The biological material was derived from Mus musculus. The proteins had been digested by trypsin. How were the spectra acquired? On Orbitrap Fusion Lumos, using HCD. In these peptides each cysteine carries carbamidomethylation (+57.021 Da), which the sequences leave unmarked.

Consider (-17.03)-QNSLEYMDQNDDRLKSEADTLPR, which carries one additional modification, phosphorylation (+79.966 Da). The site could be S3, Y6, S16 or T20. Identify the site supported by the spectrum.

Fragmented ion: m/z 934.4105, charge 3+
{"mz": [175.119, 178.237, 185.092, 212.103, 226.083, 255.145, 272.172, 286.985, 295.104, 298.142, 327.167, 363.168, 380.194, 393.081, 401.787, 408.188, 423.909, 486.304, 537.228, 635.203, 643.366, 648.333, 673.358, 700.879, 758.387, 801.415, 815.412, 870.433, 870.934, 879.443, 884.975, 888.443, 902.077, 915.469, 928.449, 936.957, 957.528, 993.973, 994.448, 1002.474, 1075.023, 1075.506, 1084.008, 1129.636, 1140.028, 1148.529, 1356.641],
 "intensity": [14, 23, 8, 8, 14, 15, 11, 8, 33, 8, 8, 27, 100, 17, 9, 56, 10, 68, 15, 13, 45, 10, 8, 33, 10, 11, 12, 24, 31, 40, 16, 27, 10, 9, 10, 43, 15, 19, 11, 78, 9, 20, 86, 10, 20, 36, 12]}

Fits S3, not Y6: b3 at 393.081, y18++ at 1084.008 and y19++ at 1148.529. Placement on S3 fits y11++ at 643.366, y17++ at 1002.474 and y18++ at 1084.008; placement on S16 does not. S3 fits y4 at 486.304, y17++ at 1002.474 and y18++ at 1084.008; the alternative, T20, fails to. (-17.03)-QNS(+79.97)LEYMDQNDDRLKSEADTLPR, with S3 as the site.

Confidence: 99%
Explained peaks:
- y1 +R, 175.119
- y2 +P, 272.172
- y4 +TL, 486.304
- y7 +EAD, 801.415
- y8 +S, 888.443
- y11++ +RLK, 643.366
- y12++ +D, 700.879
- y13++ +D, 758.387
- y14++ +N, 815.412
- y15++ +Q, 879.443
- y16++ +D, 936.957
- y17++ +M, 1002.474
- y18++ +Y, 1084.008
- y19++ +E, 1148.529
- b2 +(-17.03)-QN, 226.083
- b3 +S(+79.97), 393.081
- b5 +LE, 635.203
- y2-NH3, 255.145
- y8-H2O, 870.433
- y15-NH3++, 870.934
- y16-NH3++, 928.449
- b3-H3PO4, 295.104
- b4-H3PO4, 408.188
- b5-H3PO4, 537.228